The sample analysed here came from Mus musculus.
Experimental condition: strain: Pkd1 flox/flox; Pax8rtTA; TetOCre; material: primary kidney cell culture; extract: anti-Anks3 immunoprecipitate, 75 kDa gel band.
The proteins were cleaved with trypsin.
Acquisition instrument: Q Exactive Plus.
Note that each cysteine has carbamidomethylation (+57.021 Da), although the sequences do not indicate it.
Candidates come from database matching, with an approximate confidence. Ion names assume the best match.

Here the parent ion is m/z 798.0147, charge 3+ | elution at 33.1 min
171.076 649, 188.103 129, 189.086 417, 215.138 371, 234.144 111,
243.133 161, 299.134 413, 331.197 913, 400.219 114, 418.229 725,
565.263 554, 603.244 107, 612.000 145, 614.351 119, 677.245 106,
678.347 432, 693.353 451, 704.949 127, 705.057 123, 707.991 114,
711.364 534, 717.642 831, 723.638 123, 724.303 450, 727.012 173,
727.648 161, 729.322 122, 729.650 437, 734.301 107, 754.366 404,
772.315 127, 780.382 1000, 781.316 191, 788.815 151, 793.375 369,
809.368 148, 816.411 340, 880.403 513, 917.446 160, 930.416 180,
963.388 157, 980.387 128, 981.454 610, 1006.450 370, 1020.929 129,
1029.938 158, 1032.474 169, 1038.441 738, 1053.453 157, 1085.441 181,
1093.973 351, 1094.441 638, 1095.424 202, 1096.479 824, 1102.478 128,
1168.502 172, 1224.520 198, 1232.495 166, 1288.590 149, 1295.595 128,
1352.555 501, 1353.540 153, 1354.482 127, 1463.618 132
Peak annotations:
331.197 → y3
1096.479 → y10
1038.441 → y19²⁺
418.229 → y4
171.076 → b2-H2O
981.454 → y9
565.263 → y5
880.403 → y8
678.347 → y6
189.086 → b2
299.134 → b3-H2O
1006.450 → y19-CH4SO²⁺
793.375 → y7
1093.973 → y20-NH3²⁺
816.411 → y8-CH4SO
930.416 → y17²⁺
1168.502 → b11
1029.938 → y19-NH3²⁺
1288.590 → y13-CH4SO
809.368 → y15²⁺
1463.618 → y14-NH3
1102.478 → y20²⁺
614.351 → y6-CH4SO
400.219 → y4-H2O
234.144 → y2
Putative peptide: STQSENQHQGAQDTSDLM(+15.99)SPSK (99%)
Modified residues: oxidation on M18
Elemental formula: C93H150N30O42S
Backbone bonds with an ion: 14 of 21
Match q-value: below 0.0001
Protein match: Integrator complex subunit 10 (Ints10, Q8K2A7)
Species: Mus musculus
Order not shown by the fragments: S1-T2, S4-E5, N6-Q7, H8-A11, S21-K22